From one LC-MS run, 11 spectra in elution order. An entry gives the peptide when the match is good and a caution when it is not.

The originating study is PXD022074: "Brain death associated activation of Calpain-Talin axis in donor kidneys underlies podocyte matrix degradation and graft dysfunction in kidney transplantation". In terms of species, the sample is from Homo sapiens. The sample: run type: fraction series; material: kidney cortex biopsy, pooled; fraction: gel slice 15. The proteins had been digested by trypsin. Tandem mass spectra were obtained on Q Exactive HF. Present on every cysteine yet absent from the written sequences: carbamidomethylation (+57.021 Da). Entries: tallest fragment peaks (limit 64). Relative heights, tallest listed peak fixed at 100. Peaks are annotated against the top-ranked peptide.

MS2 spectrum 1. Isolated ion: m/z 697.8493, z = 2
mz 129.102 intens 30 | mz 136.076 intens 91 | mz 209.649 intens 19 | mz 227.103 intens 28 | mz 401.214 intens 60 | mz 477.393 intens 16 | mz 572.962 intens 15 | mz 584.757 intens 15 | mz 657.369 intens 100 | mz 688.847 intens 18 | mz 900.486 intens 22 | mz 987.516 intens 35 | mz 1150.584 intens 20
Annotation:
y3	401.214
y6	657.369
y8	900.486
y9	987.516
y10	1150.584
b2-H2O	227.103
precursor-H2O(2+)	688.847
Imm-Y	136.076
Match: [Acetyl]-TTYSDKGAKPER [probable, 90%]
Calculated monoisotopic mass: 1393.6838 Da
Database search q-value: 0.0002
Residues the ladder does not order: T1-T2, D5-K6, G7-K9, P10-R12

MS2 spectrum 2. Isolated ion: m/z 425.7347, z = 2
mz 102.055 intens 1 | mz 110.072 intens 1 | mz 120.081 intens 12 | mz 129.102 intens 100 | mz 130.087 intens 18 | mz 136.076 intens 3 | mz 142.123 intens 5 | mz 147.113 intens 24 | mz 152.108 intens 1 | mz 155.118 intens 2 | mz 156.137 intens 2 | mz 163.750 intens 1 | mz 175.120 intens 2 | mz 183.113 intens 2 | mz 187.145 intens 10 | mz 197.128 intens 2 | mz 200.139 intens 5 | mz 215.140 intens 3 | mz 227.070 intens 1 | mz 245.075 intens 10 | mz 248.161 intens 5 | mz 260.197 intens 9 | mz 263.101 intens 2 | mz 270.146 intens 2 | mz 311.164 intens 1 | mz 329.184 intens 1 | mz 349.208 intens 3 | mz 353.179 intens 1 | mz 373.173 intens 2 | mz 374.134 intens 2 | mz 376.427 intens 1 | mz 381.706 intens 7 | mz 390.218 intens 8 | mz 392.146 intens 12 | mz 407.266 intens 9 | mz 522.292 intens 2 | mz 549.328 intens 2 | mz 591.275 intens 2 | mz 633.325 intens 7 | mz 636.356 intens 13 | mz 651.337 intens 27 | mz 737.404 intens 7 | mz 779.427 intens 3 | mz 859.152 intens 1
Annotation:
y1	147.113
y2	260.197
y3	407.266
y4	522.292
y5	651.337
y6	779.427
y6(2+)	390.218
b2	200.139
b3	329.184
b5	591.275
y1-H2O	129.102
y1-NH3	130.087
y5-H2O	633.325
y6-NH3(2+)	381.706
b2-NH3	183.113
internal ED	245.075
internal DF	263.101
internal KED	373.173
internal EDF-H2O	374.134
internal EDF	392.146
Imm-E	102.055
Imm-F	120.081
Match: AKEDFLK [probable, 90%]
Calculated monoisotopic mass: 849.4596 Da
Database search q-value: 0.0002
Residues the ladder does not order: none
Another precursor seems to contribute: LTSSLTTK [z=2] - b2 215.140, y2 248.161, y3 349.208, y5 549.328, y6 636.356, y7 737.404

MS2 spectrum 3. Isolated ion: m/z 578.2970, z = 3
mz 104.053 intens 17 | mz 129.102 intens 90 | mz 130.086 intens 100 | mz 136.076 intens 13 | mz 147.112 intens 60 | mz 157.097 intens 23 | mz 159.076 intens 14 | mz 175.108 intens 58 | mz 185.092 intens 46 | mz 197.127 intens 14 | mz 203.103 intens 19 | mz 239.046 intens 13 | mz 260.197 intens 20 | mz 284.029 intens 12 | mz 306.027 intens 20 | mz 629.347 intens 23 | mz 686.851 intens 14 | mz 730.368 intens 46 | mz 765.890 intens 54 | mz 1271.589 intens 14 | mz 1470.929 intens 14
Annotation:
y1	147.112
y2	260.197
y11(2+)	629.347
y12(2+)	686.851
y13(2+)	730.368
y14(2+)	765.890
b2	203.103
y1-H2O	129.102
y1-NH3	130.086
b2-H2O	185.092
a2	175.108
internal AS	159.076
internal PV	197.127
Match: TTASDGEQTTREPVLK [probable, 90%]
Calculated monoisotopic mass: 1731.8639 Da
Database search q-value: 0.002
Residues the ladder does not order: G6-V14

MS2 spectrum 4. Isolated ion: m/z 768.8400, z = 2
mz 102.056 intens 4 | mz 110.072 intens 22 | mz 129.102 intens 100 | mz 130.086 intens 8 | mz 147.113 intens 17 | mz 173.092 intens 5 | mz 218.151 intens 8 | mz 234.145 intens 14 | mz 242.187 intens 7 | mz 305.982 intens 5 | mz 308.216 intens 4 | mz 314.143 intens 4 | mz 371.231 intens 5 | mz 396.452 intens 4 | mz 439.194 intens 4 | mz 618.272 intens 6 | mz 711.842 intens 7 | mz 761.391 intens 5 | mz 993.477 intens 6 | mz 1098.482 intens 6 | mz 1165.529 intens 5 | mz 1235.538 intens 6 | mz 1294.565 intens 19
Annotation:
y1	147.113
y2	234.145
y9	1098.482
y10	1235.538
y10(2+)	618.272
b2	173.092
b4	439.194
y1-H2O	129.102
y1-NH3	130.086
Imm-E	102.056
Imm-H	110.072
Match: TAEHFQEAMEESK [probable, 90%]
Calculated monoisotopic mass: 1535.6562 Da
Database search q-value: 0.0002
Residues the ladder does not order: T1-A2, F5-E11

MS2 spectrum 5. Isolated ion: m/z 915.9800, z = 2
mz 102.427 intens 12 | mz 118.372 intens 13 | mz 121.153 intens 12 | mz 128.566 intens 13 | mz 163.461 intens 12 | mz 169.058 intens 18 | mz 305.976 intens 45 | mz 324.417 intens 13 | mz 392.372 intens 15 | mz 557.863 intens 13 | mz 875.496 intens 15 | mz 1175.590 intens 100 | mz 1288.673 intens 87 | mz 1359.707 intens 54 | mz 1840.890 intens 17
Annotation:
y8	875.496
y11	1175.590
y12	1288.673
y13	1359.707
Match: ASAELALGENSEVLKSGR [possible, 60%]

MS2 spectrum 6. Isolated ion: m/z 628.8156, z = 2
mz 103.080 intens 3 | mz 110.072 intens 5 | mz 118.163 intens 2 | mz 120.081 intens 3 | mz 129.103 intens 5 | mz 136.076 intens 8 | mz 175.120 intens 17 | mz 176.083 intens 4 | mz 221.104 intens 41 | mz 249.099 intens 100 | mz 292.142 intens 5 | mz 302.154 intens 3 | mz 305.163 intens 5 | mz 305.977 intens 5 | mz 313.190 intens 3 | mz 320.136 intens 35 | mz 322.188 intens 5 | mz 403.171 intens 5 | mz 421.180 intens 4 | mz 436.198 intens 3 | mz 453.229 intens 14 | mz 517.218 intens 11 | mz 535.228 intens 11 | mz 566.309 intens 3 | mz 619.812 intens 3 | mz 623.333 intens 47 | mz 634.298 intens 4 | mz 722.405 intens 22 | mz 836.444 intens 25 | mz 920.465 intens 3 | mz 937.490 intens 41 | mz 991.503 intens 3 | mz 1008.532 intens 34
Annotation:
y1	175.120
y2	322.188
y3	453.229
y4	566.309
y5	623.333
y6	722.405
y7	836.444
y8	937.490
y9	1008.532
b2	249.099
b3	320.136
b4	421.180
b5	535.228
b6	634.298
y2-NH3	305.163
y3-NH3	436.198
y8-NH3	920.465
y9-NH3	991.503
b4-H2O	403.171
b5-H2O	517.218
a2	221.104
a3	292.142
precursor-H2O(2+)	619.812
internal GIM	302.154
Imm-H	110.072
Imm-F	120.081
Match: [Gln->pyro-Glu]-QHATNVGIMFR [confident, 99%]
Calculated monoisotopic mass: 1255.6132 Da
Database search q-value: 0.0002
Residues the ladder does not order: Q1-H2

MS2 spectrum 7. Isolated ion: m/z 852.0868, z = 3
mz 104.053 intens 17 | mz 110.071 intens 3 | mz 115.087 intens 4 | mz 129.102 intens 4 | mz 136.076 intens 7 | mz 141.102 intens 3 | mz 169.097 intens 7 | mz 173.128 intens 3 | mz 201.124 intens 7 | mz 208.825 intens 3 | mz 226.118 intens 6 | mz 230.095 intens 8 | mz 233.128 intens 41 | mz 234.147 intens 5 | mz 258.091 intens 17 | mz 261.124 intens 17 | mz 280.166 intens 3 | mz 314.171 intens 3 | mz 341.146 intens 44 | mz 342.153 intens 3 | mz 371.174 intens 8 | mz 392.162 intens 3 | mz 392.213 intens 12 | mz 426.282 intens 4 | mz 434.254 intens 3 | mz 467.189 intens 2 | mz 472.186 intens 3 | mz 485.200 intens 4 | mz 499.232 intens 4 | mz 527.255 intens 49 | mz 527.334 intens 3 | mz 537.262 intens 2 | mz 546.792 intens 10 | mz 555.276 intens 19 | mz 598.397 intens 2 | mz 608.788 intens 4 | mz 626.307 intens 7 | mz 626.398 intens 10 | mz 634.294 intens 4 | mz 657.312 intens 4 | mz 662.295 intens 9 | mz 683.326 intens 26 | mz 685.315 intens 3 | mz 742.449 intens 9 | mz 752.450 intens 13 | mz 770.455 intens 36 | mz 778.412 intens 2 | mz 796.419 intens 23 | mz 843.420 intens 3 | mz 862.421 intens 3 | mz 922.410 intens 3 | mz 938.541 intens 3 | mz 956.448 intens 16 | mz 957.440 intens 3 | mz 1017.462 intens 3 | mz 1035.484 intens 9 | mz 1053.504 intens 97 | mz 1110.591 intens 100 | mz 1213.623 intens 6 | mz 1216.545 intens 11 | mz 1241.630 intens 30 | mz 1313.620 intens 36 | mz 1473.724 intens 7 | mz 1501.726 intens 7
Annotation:
y2	234.147
y4	392.213
y5	555.276
y6	626.307
y8	796.419
y9	956.448
y10	1053.504
y10(2+)	527.255
y11(2+)	608.788
y12	1313.620
y12(2+)	657.312
b4	426.282
b5	527.334
b6	626.398
b8	770.455
b9(2+)	434.254
b10	938.541
b12	1110.591
b13	1241.630
y1-H2O	129.102
y5-H2O	537.262
y8-H2O	778.412
y10-H2O	1035.484
b12-H2O(2+)	546.792
internal PA-CO	141.102
internal PA	169.097
internal VT-CO	173.128
internal VT	201.124
internal PAG	226.118
internal PC-CO	230.095
internal PY-CO	233.128
internal PC	258.091
internal PY	261.124
internal PAGD	341.146
internal PCL	371.174
internal MPY	392.162
internal PAGDM	472.186
internal PCLGA	499.232
internal PCLGAY	662.295
Imm-M	104.053
Imm-Y	136.076
Match: GRIVTVGSPAGDMPYPCLGAYGTSK [confident, 99%]
Calculated monoisotopic mass: 2553.2356 Da
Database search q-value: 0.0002
Residues the ladder does not order: G1-V4, G7-S8, G11-D12, L18-G19, G22-T23, S24-K25

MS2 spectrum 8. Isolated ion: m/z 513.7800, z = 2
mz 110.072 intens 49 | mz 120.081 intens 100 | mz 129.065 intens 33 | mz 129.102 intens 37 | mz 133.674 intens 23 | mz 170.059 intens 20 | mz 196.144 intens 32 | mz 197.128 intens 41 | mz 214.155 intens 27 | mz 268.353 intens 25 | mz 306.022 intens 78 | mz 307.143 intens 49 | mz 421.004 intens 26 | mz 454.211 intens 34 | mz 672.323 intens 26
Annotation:
y2	307.143
y3	454.211
y5	672.323
y1-H2O	129.102
a2	214.155
Imm-F	120.081
Match: QILAFFCK [probable, 90%]
Calculated monoisotopic mass: 1025.5368 Da
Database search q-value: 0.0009
Residues the ladder does not order: Q1-L3, A4-F5, C7-K8

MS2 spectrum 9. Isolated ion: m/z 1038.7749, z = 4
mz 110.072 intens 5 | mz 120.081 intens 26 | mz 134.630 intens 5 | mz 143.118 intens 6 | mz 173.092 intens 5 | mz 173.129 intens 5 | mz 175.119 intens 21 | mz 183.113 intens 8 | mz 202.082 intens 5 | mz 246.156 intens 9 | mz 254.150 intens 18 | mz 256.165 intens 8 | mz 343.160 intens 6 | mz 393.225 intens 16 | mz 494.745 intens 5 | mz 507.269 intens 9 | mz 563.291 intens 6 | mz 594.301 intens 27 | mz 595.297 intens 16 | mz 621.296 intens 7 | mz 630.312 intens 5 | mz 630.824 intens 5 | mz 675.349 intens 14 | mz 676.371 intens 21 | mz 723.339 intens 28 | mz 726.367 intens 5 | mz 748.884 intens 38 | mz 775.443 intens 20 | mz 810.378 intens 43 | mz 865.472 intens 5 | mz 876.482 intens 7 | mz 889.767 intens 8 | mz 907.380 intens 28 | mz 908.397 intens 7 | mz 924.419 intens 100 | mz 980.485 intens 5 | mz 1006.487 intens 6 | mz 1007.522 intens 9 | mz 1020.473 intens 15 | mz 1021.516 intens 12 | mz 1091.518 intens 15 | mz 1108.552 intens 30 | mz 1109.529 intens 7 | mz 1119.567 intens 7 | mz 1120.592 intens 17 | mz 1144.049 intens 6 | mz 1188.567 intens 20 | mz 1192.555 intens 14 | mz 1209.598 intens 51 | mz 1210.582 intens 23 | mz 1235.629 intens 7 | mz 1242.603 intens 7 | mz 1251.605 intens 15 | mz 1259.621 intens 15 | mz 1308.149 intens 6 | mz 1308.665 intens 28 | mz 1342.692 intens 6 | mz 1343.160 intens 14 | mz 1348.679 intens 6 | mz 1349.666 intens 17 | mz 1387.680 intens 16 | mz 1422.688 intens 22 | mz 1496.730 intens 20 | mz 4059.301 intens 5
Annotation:
y1	175.119
y2	246.156
y3	393.225
y4	507.269
y5	594.301
y6	723.339
y7	810.378
y8	924.419
y10	1108.552
y11	1209.598
y12	1308.665
b3	256.165
b7	676.371
b8	775.443
b9	876.482
b10	1007.522
b12	1235.629
b13	1349.666
b13(2+)	675.349
b14	1496.730
b14(2+)	748.884
b21(2+)	1144.049
b23(2+)	1251.605
b24(2+)	1308.149
b27(2+)	1422.688
y8-NH3	907.380
y9-NH3	1020.473
y10-NH3	1091.518
y11-NH3	1192.555
b19-NH3(2+)	1021.516
b23-H2O(2+)	1242.603
b25-H2O(2+)	1342.692
b25-NH3(2+)	1343.160
internal TA	173.092
internal NS	202.082
internal LDN	343.160
internal PTNLH	563.291
Imm-H	110.072
Imm-F	120.081
Match: AALPSHVVTMLDNFPTNLHPMSQLSAAVTALNSESNFAR [confident, 99%]
Calculated monoisotopic mass: 4151.0568 Da
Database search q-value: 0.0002
Residues the ladder does not order: A1-L3, P4-V7, L11-D12, P15-M21, S22-Q23, S25-A27, A30-L31

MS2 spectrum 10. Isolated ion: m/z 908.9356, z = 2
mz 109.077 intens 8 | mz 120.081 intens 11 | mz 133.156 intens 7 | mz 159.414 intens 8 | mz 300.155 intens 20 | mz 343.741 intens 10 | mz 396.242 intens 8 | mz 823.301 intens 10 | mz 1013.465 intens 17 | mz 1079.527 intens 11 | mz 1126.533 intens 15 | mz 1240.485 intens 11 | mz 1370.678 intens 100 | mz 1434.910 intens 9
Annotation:
y7	1013.465
y8	1126.533
y10	1370.678
b3	300.155
Imm-F	120.081
Match: ADLM[Oxidation]PFLYWNMMLR [probable, 90%]
Calculated monoisotopic mass: 1815.8510 Da
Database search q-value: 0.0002
Residues the ladder does not order: A1-L3, P5-F6, Y8-R14

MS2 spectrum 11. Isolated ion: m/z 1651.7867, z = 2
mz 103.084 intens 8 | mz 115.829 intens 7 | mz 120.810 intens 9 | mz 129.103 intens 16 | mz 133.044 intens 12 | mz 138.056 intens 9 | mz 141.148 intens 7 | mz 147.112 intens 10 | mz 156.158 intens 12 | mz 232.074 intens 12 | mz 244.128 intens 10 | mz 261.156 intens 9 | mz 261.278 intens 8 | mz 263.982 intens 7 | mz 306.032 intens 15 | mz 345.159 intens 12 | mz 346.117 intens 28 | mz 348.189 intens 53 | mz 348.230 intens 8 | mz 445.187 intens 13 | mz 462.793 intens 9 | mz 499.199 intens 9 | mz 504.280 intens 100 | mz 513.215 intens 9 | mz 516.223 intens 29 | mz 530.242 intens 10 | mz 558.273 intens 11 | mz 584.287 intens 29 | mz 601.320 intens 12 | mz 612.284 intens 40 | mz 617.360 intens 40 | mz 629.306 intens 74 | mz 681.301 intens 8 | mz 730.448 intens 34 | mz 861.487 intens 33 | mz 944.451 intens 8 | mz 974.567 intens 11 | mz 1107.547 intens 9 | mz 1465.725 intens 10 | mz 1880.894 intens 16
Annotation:
y1	147.112
y2	261.156
y3	348.189
y5	504.280
y6	617.360
y7	730.448
y8	861.487
y9	974.567
y17	1880.894
b3	345.159
b5	530.242
b6	629.306
b9	944.451
y1-H2O	129.103
y2-NH3	244.128
b5-NH3	513.215
b6-NH3	612.284
internal AC	232.074
internal CAN	346.117
internal CANV	445.187
Imm-C(cam)	133.044
Match: IACANVLSDLYAMGVTECDNMLMLLGVSNK [probable, 90%]
Calculated monoisotopic mass: 3301.5525 Da
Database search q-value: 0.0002
Residues the ladder does not order: I1-C3, A4-N5, L7-D9, L10-M13, G14-M21, G26-V27